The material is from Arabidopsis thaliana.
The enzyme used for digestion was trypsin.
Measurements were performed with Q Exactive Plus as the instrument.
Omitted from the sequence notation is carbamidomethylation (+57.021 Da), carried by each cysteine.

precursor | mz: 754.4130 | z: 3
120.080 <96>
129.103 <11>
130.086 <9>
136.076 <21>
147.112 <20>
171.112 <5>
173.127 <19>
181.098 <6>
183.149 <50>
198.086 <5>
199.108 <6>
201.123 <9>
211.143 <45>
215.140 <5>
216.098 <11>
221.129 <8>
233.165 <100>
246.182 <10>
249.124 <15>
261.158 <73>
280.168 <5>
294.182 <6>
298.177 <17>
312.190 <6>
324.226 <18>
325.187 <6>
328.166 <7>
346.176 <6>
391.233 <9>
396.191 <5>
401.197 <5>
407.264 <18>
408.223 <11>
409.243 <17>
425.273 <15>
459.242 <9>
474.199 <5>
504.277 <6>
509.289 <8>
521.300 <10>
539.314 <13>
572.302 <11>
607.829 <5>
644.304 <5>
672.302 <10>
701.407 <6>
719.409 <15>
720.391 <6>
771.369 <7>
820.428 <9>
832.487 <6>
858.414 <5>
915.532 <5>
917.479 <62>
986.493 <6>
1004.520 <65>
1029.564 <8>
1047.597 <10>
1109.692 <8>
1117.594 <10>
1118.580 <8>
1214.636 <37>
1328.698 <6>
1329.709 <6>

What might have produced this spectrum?
LFFTPLLTNPLSPTFYYVK
Reliability: very high

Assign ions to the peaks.
120.08 [F immonium]; 129.10 [y1-H2O]; 130.09 [y1-NH3]; 136.08 [Y immonium]; 147.11 [y1]; 171.11 [TP-CO internal]; 173.13 [LS-CO internal]; 181.10 [TP-H2O internal]; 183.15 [PL-CO internal]; 198.09 [TN-H2O internal]; 199.11 [TP internal]; 201.12 [LS internal]; 211.14 [PL internal]; 215.14 [LT internal]; 216.10 [TN internal]; 221.13 [FT-CO internal]; 233.17 [a2]; 246.18 [y2]; 249.12 [FT internal]; 261.16 [b2]; 280.17 [PLS-H2O internal]; 294.18 [TPL-H2O internal]; 298.18 [PLS internal]; 312.19 [TPL internal]; 324.23 [PLL internal]; 325.19 [NPL internal]; 328.17 [FTP-H2O internal]; 346.18 [FTP internal]; 391.23 [y3-H2O]; 396.19 [FFT internal]; 408.22 [b3]; 409.24 [y3]; 425.27 [TPLL internal]; 459.24 [y7^2]; 474.20 [FYY internal]; 572.30 [y4]; 607.83 [y10^2]; 672.30 [PTFYY internal]; 701.41 [b6-H2O]; 719.41 [b6]; 771.37 [PTFYYV internal]; 820.43 [y6]; 832.49 [b7]; 915.53 [b8-H2O]; 917.48 [y7]; 986.49 [y8-H2O]; 1004.52 [y8]; 1029.56 [b9-H2O]; 1047.60 [b9]; 1117.59 [y9]; 1214.64 [y10]; 1328.70 [y11]; 1329.71 [y11 isotope]

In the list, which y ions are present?
y1, y2, y3, y4, y6, y7, y8, y9, y10 and y11.

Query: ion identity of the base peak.
The ion observed at m/z 233.165 is a2. It represents the first 2 residues (LF), charge 1+, minus CO.

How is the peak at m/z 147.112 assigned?
m/z 147.112 corresponds to y1, i.e. the last residue (K), charge 1+.